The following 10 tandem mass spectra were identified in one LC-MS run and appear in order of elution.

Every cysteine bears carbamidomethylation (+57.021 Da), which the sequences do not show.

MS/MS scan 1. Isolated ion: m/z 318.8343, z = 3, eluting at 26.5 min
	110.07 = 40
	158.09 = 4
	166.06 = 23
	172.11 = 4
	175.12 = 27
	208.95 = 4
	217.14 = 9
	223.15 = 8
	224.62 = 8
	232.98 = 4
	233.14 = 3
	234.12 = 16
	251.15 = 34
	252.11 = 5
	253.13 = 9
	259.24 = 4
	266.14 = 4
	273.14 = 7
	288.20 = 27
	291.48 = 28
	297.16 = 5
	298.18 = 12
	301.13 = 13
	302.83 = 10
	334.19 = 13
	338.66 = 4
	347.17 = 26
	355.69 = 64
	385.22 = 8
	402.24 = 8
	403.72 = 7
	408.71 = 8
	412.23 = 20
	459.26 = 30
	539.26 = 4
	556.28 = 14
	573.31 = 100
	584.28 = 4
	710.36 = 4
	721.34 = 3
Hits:
* MIHNGNLR: confident, 99%
Bond coverage: 7 of 7
From protein: Arf-GAP with dual PH domain-containing protein 2 (ADAP2, Q9NPF8)
Organism: Homo sapiens
Measured neutral mass: 953.481 Da
Ion assignments: y1 175.12, y2 288.20, y3 402.24, y4 459.26, y5 573.31, y6 710.36, y6 2+ 355.69, y7 2+ 412.23, y1-NH3 158.09, y3-NH3 385.22, y5-NH3 556.28, y6-NH3 2+ 347.17, y7-NH3 2+ 403.72, a2 217.14, IH-CO internal 223.15, IH internal 251.15, HN internal 252.11, imm H 110.07

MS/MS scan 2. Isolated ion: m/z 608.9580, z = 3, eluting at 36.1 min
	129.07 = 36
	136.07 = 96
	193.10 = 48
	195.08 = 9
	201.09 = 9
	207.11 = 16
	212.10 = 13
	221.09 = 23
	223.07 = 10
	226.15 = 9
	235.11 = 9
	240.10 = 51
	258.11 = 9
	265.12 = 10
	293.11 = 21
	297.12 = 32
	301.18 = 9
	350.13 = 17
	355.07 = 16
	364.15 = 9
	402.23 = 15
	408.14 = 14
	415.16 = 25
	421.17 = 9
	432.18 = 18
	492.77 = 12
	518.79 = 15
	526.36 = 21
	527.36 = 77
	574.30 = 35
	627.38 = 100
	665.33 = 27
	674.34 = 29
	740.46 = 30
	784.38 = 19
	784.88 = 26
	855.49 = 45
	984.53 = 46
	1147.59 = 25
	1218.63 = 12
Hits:
* EQGYEAYEDLPKGIRG: fairly confident, 90%
Bond coverage: 8 of 15
From protein: Arf-GAP with dual PH domain-containing protein 2 (ADAP2, Q9NPF8)
Organism: Homo sapiens
Measured neutral mass: 1823.852 Da
Ion assignments: y6 627.38, y7 740.46, y8 855.49, y9 984.53, y9 2+ 492.77, y10 1147.59, y10 2+ 574.30, y11 1218.63, y12 2+ 674.34, y14 2+ 784.38, b2 258.11, y12-H2O 2+ 665.33, b2-H2O 240.10, b3-H2O 297.12, GY-CO internal 193.10, EA internal 201.09, AY-CO internal 207.11, GY internal 221.09, PK internal 226.15, AY internal 235.11, YEA internal 364.15, imm Y 136.07, y14 2+ iso1 784.88

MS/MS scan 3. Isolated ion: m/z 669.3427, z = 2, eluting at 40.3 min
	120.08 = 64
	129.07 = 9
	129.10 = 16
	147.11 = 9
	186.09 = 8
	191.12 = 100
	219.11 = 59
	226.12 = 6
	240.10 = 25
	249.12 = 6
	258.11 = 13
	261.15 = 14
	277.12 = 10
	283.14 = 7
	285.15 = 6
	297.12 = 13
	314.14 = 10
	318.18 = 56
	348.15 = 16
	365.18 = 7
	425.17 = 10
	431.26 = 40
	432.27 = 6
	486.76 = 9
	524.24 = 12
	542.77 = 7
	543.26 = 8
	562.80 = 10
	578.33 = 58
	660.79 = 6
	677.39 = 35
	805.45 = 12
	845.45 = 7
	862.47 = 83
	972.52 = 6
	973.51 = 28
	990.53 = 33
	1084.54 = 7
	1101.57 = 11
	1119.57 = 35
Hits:
* AFEQGQVFLGNK: confident, 99%
Bond coverage: 10 of 11
From protein: Arf-GAP with dual PH domain-containing protein 2 (ADAP2, Q9NPF8)
Organism: Homo sapiens
Measured neutral mass: 1336.671 Da
Ion assignments: y1 147.11, y2 261.15, y3 318.18, y4 431.26, y5 578.33, y6 677.39, y7 805.45, y8 862.47, y9 990.53, y10 1119.57, b2 219.11, b3 348.15, y1-H2O 129.10, y8-NH3 845.45, y9-NH3 973.51, y10-H2O 1101.57, a2 191.12, QG internal 186.09, EQ-H2O internal 240.10, FE-CO internal 249.12, EQ internal 258.11, FE internal 277.12, GQV internal 285.15, QGQ internal 314.14, imm F 120.08

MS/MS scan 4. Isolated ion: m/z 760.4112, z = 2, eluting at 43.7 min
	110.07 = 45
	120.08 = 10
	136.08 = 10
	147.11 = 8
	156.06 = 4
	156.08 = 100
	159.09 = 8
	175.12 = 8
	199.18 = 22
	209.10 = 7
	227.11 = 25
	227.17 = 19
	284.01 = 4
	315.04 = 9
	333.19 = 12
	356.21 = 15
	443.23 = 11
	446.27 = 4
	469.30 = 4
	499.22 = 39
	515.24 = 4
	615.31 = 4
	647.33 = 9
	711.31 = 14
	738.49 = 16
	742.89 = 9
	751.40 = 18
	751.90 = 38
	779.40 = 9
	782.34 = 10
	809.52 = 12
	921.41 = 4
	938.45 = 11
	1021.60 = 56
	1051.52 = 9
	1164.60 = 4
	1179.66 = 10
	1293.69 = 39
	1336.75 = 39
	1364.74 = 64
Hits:
* LLELLRAPDTGNAH: confident, 99%
Bond coverage: 10 of 13
From protein: Arf-GAP with dual PH domain-containing protein 2 (ADAP2, Q9NPF8)
Organism: Homo sapiens
Measured neutral mass: 1518.808 Da
Ion assignments: y1 156.08, y2 227.11, y5 499.22, y7 711.31, y8 782.34, y9 938.45, y10 1051.52, y11 1164.60, y12 2+ 647.33, b2 227.17, b3 356.21, b4 469.30, b6 738.49, b7 809.52, b9 1021.60, b11 1179.66, b12 1293.69, b13 1364.74, y2-H2O 209.10, y9-NH3 921.41, a2 199.18, a13 1336.75, precursor-H2O 2+ 751.40, precursor-NH3 2+ 751.90, imm H 110.07

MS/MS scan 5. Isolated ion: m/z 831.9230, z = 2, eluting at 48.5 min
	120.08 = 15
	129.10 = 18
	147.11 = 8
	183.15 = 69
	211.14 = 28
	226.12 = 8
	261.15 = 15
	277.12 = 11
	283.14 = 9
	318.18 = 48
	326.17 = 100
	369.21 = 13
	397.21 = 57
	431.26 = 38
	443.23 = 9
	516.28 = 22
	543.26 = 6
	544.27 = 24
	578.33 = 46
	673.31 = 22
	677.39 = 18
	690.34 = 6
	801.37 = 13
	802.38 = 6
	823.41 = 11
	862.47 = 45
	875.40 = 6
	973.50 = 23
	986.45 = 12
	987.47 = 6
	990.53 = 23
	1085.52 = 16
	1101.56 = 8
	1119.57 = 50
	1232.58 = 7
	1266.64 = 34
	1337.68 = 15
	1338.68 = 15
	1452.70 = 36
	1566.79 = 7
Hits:
* PLDAFEQGQVFLGNK: confident, 99%
Bond coverage: 12 of 14
From protein: Arf-GAP with dual PH domain-containing protein 2 (ADAP2, Q9NPF8)
Organism: Homo sapiens
Measured neutral mass: 1661.831 Da
Ion assignments: y1 147.11, y2 261.15, y3 318.18, y4 431.26, y5 578.33, y6 677.39, y8 862.47, y9 990.53, y10 1119.57, y11 1266.64, y12 1337.68, y13 1452.70, b2 211.14, b3 326.17, b4 397.21, b5 544.27, b6 673.31, b7 801.37, b9 986.45, b10 1085.52, b11 1232.58, y1-H2O 129.10, y9-NH3 973.50, y10-H2O 1101.56, a2 183.15, a4 369.21, a5 516.28, precursor-NH3 2+ 823.41, FE internal 277.12, imm F 120.08, y12 iso1 1338.68

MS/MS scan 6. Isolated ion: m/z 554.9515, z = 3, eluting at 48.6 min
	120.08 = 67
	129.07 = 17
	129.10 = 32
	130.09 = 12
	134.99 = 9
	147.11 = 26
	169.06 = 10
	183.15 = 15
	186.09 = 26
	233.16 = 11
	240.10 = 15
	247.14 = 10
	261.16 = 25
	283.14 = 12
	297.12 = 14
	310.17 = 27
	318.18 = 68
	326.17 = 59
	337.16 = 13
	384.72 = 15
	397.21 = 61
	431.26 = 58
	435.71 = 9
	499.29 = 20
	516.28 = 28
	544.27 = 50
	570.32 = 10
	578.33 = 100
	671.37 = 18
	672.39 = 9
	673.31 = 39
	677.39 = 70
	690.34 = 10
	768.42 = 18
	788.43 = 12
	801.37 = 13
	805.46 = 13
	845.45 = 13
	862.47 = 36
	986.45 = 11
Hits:
* PLDAFEQGQVFLGNK: confident, 99%
Bond coverage: 12 of 14
From protein: Arf-GAP with dual PH domain-containing protein 2 (ADAP2, Q9NPF8)
Organism: Homo sapiens
Measured neutral mass: 1661.833 Da
Ion assignments: y1 147.11, y2 261.16, y3 318.18, y4 431.26, y5 578.33, y6 677.39, y7 805.46, y8 862.47, b3 326.17, b4 397.21, b5 544.27, b6 673.31, b7 801.37, b9 986.45, y1-H2O 129.10, y1-NH3 130.09, y7-NH3 788.43, y8-NH3 845.45, a2 183.15, a5 516.28, QG internal 186.09, VF internal 247.14, imm F 120.08

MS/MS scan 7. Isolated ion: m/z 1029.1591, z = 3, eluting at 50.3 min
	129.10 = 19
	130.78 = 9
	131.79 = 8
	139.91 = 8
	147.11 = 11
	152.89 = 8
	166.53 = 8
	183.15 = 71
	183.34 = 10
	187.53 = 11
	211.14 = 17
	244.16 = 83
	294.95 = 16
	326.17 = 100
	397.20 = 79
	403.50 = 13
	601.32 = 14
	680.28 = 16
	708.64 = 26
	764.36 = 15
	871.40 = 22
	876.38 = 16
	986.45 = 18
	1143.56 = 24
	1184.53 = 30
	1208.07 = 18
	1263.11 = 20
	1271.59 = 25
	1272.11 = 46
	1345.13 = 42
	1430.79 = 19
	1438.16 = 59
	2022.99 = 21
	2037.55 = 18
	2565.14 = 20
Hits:
* PLDAFEQGQVFLGNKEQGYEAYEDLPK: fairly confident, 90%
Bond coverage: 10 of 26
From protein: Arf-GAP with dual PH domain-containing protein 2 (ADAP2, Q9NPF8)
Organism: Homo sapiens
Measured neutral mass: 3084.455 Da
Ion assignments: y1 147.11, y2 244.16, y5 601.32, y6 764.36, y10 1184.53, y22 2+ 1271.59, y23 2+ 1345.13, y25 2+ 1438.16, b2 211.14, b3 326.17, b4 397.20, b9 986.45, y1-H2O 129.10, y22-NH3 2+ 1263.11, a2 183.15

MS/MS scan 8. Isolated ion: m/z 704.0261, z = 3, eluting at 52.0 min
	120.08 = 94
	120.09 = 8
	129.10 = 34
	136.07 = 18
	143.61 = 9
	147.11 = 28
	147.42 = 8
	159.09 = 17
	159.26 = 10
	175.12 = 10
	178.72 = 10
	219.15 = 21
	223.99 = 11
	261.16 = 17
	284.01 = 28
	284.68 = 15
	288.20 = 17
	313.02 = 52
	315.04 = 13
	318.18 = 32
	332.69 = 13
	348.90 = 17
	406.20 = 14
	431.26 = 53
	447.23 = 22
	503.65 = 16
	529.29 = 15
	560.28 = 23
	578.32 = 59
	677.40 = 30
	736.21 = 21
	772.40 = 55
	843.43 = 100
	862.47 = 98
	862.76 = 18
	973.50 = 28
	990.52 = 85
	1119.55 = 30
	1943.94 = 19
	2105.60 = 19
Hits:
* [Acetyl]-YKNPLDAFEQGQVFLGNK: fairly confident, 85%
Bond coverage: 7 of 17
From protein: Arf-GAP with dual PH domain-containing protein 2 (ADAP2, Q9NPF8)
Organism: Homo sapiens
Measured neutral mass: 2109.056 Da
Ion assignments: y1 147.11, y2 261.16, y3 318.18, y4 431.26, y5 578.32, y6 677.40, y8 862.47, y1-H2O 129.10, y9-NH3 973.50, imm F 120.08, imm Y 136.07

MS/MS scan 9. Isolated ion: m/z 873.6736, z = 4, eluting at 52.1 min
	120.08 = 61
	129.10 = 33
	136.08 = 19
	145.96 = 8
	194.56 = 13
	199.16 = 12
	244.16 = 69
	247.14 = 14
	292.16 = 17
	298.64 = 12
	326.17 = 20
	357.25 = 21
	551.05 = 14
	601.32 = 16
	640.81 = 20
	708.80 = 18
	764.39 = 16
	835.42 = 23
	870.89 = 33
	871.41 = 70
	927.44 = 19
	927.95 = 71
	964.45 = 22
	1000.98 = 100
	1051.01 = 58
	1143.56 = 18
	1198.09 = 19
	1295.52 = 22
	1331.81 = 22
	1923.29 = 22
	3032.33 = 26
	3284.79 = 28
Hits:
* YKNPLDAFEQGQVFLGNKEQGYEAYEDLPK as its M+1 isotope: fairly confident, 90%
Bond coverage: 10 of 29
From protein: Arf-GAP with dual PH domain-containing protein 2 (ADAP2, Q9NPF8)
Organism: Homo sapiens
Measured neutral mass: 3490.665 Da (M+1 peak)
Ion assignments: y2 244.16, y3 357.25, y5 601.32, y6 764.39, y7 835.42, y8 964.45, y15 2+ 870.89, y16 2+ 927.44, y17 2+ 1000.98, b2 292.16, y1-H2O 129.10, y21-H2O 2+ 1198.09, VF internal 247.14, PLD internal 326.17, imm F 120.08, imm Y 136.08

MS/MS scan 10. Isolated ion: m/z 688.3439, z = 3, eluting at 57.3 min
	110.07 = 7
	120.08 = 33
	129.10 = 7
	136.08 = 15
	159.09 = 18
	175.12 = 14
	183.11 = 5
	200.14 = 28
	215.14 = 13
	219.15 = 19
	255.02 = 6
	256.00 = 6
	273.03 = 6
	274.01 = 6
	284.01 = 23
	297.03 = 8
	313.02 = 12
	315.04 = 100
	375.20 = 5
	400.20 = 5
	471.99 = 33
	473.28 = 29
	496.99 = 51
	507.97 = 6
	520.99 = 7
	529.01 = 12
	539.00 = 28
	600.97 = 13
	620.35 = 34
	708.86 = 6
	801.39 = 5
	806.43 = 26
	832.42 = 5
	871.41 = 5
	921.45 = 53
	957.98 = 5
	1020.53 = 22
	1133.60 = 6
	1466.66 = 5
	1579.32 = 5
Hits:
* VYHESGKEIVDWFNALR: confident, 99%
Bond coverage: 10 of 16
From protein: Arf-GAP with dual PH domain-containing protein 2 (ADAP2, Q9NPF8)
Organism: Homo sapiens
Measured neutral mass: 2062.010 Da
Ion assignments: y1 175.12, y4 473.28, y5 620.35, y6 806.43, y7 921.45, y8 1020.53, y9 1133.60, y14 2+ 832.42, y15 3+ 600.97, b3 400.20, b7 801.39, imm H 110.07, imm F 120.08, imm Y 136.08, imm W 159.09

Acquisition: Sample source (organism): Homo sapiens. Fragmentation type: HCD.